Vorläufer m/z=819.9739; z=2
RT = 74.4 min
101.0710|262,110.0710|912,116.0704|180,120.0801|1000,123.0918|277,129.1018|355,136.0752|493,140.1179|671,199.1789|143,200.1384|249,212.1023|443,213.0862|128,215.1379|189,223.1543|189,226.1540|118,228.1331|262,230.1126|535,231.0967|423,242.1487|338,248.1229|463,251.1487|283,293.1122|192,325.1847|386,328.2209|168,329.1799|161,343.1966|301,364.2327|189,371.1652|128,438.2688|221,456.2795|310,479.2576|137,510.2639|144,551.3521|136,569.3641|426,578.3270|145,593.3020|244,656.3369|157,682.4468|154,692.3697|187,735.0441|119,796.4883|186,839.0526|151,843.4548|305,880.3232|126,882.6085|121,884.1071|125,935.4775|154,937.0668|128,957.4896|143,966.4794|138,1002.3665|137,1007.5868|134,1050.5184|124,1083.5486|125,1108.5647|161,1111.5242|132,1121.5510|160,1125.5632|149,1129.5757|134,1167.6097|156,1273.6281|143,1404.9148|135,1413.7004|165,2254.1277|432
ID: IQTLLINPNIATVQT
Match confidence: secure
Other possibilities: none close
Modified residues: none | Matched intensity: 32% | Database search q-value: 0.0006 | Organism: Bos taurus | Measured neutral mass: 1637.933 Da | Order not shown by the fragments: I1-Q2, P8-N9, I10-V13, Q14-T15
Peak annotations:
101.0710	immonium Q
230.1126	y2-H2O
231.0967	y2-NH3
242.1487	b2
248.1229	y2
325.1847	b3-H2O
328.2209	int. TLL
329.1799	y3-H2O
343.1966	b3
438.2688	b4-H2O
456.2795	b4
551.3521	b5-H2O
569.3641	b5
682.4468	b6
796.4883	b7
843.4548	y8
957.4896	y9
1007.5868	b9

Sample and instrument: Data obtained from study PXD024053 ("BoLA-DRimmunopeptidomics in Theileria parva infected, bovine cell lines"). The sample originates from Bos taurus. Cell lysis, BoLA-I depletion then BoLA-DR immunoaffinity capture (ILA-21), acid elution, RP-HPLC fractionation with odd/even pooling; nanoLC-MS/MS on PepMap C18, HCD top20 on Orbitrap Fusion Lumos or Q Exactive HF-X. Undigested sample; no protease applied.